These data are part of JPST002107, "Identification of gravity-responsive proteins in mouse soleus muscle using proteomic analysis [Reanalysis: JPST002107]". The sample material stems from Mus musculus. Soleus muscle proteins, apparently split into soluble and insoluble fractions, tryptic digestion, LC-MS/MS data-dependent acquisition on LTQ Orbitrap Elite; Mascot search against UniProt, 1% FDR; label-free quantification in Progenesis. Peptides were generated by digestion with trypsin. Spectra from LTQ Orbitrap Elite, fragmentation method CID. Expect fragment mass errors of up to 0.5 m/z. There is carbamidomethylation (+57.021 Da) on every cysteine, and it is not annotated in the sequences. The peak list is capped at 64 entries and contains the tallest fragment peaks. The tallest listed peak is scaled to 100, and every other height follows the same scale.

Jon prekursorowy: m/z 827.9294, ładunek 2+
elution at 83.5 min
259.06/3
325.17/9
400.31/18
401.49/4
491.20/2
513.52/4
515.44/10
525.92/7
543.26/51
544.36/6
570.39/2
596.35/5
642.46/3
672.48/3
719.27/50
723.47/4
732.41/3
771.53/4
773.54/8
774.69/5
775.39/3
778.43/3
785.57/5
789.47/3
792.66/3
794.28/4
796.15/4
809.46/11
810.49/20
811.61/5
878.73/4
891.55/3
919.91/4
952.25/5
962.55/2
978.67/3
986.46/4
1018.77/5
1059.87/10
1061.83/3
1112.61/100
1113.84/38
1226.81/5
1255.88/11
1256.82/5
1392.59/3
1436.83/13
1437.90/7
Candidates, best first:
1. M(ox)APNIPLEMELPGVK | 90%
Chemical formula: C73H123N17O22S2 | Calculated mass: 1653.8470 Da | Precursor mass error: -1.7 ppm | Bonds covered: 6 of 14 | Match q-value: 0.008 | Protein match: PDZ and LIM domain protein 3 (Pdlim3, A0A1B0GSX6) | Location: 170-184 | Organism: Mus musculus | Neutral mass: 1653.844 Da | Stretches of unproven order: M1-A2, P3-I5, P6-E8, P12-K15
Marked peaks: 400.31 y4; 401.49 y4 M+1; 513.52 y5; 515.44 a5; 543.26 b5; 544.36 b5 M+1; 642.46 y6; 719.27 y13++; 773.54 y7; 1112.61 y10; 1436.83 y13; 1437.90 y13 M+1